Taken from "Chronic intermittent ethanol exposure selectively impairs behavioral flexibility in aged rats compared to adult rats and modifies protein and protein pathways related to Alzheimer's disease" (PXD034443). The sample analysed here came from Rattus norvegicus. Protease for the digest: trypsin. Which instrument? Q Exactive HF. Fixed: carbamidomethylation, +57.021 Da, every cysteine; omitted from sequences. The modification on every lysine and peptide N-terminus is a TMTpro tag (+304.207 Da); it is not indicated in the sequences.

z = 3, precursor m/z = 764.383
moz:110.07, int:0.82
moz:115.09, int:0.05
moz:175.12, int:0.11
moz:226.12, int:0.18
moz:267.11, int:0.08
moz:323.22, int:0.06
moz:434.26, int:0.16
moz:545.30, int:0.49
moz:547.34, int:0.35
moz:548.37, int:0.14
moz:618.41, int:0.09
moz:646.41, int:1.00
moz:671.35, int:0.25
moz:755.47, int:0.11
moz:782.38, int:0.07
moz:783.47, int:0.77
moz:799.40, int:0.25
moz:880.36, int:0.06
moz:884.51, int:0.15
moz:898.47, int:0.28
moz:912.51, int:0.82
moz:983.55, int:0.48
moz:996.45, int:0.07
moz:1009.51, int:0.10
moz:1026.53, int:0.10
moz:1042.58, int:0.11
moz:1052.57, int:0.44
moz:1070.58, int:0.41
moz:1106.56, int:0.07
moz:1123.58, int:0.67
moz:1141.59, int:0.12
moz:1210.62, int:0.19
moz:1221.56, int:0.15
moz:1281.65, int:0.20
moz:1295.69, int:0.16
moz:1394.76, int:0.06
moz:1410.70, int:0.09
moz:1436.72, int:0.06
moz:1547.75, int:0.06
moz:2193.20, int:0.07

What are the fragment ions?
175.12 is y_1 +R, 545.30 is y_5, 996.45 is y_9, 1221.56 is y_11 +PQ, 434.26 is b_1 +E, 547.34 is b_2 +L, 646.41 is b_3 +V, 783.47 is b_4 +H, 912.51 is b_5 +E, 983.55 is b_6 +A, 1070.58 is b_7 +S, 1295.69 is b_9 +PQ, 1394.76 is b_10 +V, 671.35 is y_7-H3PO4, 799.40 is y_8-H3PO4, 880.36 is y_8-NH3, 898.47 is y_9-H3PO4, 1026.53 is y_10-H3PO4, 1123.58 is y_11-H3PO4, 1210.62 is y_12-H3PO4, 1281.65 is y_13-H3PO4, 1410.70 is y_14-H3PO4, 1547.75 is y_15-H3PO4, 1052.57 is b_7-H2O, 618.41 is a_3, 755.47 is a_4, 884.51 is a_5, 1042.58 is a_7, 226.12 is int PQ, 267.11 is int HE, 110.07 is imm. H

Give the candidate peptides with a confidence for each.
#1 ELVHEASPQVQGS(+79.97)PSSVR, probability 99%

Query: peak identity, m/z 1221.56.
m/z 1221.56 is identified as y_11, representing the last 11 residues (PQVQGSPSSVR), charge 1+.

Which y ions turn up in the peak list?
y1, y5, y9 and y11.

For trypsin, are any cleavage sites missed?
Zero missed sites.